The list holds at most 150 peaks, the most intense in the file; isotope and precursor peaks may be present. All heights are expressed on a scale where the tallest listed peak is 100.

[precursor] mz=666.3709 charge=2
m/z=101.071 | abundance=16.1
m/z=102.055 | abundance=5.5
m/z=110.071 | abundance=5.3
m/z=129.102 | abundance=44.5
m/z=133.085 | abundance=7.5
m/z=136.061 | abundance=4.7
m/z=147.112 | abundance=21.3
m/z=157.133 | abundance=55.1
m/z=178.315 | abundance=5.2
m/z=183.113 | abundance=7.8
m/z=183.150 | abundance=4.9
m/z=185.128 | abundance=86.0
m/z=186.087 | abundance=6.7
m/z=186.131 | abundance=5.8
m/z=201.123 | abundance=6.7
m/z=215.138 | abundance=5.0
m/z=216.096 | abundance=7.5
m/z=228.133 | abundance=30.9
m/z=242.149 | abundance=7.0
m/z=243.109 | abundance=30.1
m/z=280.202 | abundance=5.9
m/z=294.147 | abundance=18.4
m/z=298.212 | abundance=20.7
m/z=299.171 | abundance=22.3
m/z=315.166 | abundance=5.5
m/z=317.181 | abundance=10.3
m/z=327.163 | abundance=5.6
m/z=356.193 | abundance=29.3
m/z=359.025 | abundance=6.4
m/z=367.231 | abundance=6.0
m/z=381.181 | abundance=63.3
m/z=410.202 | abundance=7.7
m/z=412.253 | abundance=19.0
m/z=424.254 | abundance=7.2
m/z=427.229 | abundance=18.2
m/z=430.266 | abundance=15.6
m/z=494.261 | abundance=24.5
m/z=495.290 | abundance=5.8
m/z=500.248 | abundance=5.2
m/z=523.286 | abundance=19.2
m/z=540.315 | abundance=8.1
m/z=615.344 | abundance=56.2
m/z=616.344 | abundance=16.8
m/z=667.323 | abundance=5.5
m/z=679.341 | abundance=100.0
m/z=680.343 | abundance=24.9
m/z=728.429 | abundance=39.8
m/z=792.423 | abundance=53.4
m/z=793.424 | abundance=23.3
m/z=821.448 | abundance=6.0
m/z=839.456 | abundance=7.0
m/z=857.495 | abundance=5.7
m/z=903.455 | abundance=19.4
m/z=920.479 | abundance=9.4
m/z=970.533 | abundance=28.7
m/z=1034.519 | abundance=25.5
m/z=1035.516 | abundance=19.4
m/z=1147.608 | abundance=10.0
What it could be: {"LALNQIGQISM[Oxidation]K": "near certain, 99%"}
Elemental formula: C57H102N16O18S | Theoretical neutral mass: 1330.7279 Da | Precursor mass error: -0.5 ppm | Bond coverage: 9 of 11
What each peak is: 101.07: Imm-Q | 129.10: y1-H2O | 147.11: y1 | 157.13: a2 | 183.11: int. IS-H2O | 185.13: b2 | 186.09: int. GQ | 186.13: b2 M+1 | 201.12: int. IS | 228.13: int. LN | 242.15: int. QI | 243.11: int. NQ | 280.20: b3-H2O | 294.15: y2 | 298.21: b3 | 299.17: int. ALN | 317.18: y3-CH4SO | 356.19: int. LNQ | 381.18: y3 | 412.25: b4 | 427.23: int. ALNQ | 430.27: y4-CH4SO | 494.26: y4 | 523.29: b5-NH3 | 540.32: b5 | 615.34: y6-CH4SO | 616.34: y6-CH4SO M+1 | 679.34: y6 | 680.34: y6 M+1 | 728.43: y7-CH4SO | 792.42: y7 | 793.42: y7 M+1 | 821.45: b8-NH3 | 903.46: y8-NH3 | 920.48: y8 | 970.53: y9-CH4SO | 1034.52: y9 | 1035.52: y9 M+1 | 1147.61: y10

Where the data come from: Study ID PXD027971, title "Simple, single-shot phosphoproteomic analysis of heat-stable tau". The study's record names Macaca mulatta and Rattus norvegicus. Conditions of this sample: material: dorsolateral prefrontal cortex; time: 7 years of age; age group: young; extract: heat-stable fraction, total lysate (unenriched). Proteolysis was carried out with trypsin. These spectra were measured on Q Exactive.